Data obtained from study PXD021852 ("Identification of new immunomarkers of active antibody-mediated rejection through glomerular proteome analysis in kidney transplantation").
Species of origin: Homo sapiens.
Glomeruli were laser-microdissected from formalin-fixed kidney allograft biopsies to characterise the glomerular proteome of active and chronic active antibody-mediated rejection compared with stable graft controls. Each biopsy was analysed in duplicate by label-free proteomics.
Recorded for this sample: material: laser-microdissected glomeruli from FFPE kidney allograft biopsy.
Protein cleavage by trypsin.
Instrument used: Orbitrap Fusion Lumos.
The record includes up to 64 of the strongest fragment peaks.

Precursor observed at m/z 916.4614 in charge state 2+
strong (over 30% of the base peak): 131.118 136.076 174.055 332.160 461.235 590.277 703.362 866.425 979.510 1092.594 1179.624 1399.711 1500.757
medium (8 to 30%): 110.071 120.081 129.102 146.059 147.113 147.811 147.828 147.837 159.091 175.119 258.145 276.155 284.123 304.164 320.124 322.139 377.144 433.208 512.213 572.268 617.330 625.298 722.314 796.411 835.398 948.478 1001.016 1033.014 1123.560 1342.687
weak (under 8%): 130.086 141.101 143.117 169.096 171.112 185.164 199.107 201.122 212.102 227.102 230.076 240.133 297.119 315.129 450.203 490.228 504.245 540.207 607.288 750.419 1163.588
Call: LW(+31.99)TGYSLLYLEGQEK [strong]
Molecular formula: C85H126N18O27
Matched intensity: 72%
Bonds covered: 12 of 14
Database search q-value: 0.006
Assignments:
y1-H2O: 129.102
y1-NH3: 130.086
immonium Y: 136.076
y1: 147.113
immonium W: 159.091
SL internal: 201.122
y2-H2O: 258.145
y2: 276.155
EGQ-H2O internal: 297.119
a2: 304.164
EGQ internal: 315.129
W(+31.99)T internal: 320.124
TGY internal: 322.139
b2: 332.160
W(+31.99)TG internal: 377.144
b3: 433.208
y4: 461.235
b4: 490.228
W(+31.99)TGY internal: 540.207
y5-H2O: 572.268
y5: 590.277
y6: 703.362
b6-H2O: 722.314
b7-H2O: 835.398
y7: 866.425
b8-H2O: 948.478
y8: 979.510
y9: 1092.594
y10: 1179.624
y11: 1342.687
y12: 1399.711
y13: 1500.757